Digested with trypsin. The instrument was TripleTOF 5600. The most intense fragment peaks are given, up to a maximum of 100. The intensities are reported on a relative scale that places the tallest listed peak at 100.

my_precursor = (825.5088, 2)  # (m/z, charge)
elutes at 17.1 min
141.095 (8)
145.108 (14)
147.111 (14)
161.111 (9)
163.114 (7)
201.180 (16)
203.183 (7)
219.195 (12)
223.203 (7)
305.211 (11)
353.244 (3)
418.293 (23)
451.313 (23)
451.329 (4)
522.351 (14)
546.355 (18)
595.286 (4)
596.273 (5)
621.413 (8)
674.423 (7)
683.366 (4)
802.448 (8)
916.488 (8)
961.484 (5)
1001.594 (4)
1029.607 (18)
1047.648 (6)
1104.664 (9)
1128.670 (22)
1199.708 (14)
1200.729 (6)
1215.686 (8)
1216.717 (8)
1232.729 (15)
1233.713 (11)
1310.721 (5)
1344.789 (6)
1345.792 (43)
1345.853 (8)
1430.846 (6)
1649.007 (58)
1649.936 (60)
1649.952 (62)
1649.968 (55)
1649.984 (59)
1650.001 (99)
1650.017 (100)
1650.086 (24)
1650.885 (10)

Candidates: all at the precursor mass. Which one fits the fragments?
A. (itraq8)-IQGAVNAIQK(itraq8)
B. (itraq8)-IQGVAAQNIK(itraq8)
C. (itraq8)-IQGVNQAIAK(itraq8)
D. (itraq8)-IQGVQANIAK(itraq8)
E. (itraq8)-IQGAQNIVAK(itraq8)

E

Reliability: 99%
Peak assignments: intact tag 305.21 | b1 418.29 | y1 451.31 | y2 522.35 | b2 546.36 | y3 621.41 | b4 674.42 | b7 1029.61 | y7 1047.65 | y8 1104.66 | b8 1128.67 | b9 1199.71 | y9-NH3 1215.69 | y9 1232.73 | parent 1650.02